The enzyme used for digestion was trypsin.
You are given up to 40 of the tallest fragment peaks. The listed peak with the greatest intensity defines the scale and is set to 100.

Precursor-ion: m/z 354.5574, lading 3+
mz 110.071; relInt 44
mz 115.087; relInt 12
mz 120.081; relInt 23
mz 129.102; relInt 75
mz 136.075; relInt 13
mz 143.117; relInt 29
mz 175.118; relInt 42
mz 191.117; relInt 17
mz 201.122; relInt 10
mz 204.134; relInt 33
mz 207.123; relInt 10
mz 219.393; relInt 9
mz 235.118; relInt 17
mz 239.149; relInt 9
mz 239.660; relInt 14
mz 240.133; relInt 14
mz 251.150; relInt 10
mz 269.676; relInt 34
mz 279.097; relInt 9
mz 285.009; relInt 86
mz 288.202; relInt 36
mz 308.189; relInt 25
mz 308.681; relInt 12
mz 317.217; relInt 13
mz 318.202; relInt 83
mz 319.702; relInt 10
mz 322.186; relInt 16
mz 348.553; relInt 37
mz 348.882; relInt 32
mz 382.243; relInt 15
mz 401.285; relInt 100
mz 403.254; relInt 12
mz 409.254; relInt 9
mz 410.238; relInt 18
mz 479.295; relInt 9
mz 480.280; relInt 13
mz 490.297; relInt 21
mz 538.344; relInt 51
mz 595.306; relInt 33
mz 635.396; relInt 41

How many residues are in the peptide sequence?
The peptide has 9 residues.

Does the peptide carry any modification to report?
None.

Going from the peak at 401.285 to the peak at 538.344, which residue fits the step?
Gap of 137.059 observed, consistent with residue mass 137.059 for histidine (H).

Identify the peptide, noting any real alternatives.
QKGLPHLLR
Reliability: confident

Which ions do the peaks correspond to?
H immonium (110.071) | b2-H2O 2+ (120.081) | y1 (175.118) | int PH-CO (207.123) | int PH (235.118) | b2-H2O (239.149) | b2-NH3 (240.133) | int HL (251.150) | y4 2+ (269.676) | y2 (288.202) | y5 2+ (318.202) | b6-H2O 2+ (322.186) | precursor-H2O 3+ (348.553) | precursor-NH3 3+ (348.882) | y3 (401.285) | y7 2+ (403.254) | b4-H2O (409.254) | b4-NH3 (410.238) | y4 (538.344) | y5 (635.396)

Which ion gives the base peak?
That peak, m/z 401.285, is y3: the last 3 residues (LLR), charge 1+.

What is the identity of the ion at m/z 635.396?
Ion y5 is the peak at m/z 635.396: the last 5 residues (PHLLR), charge 1+.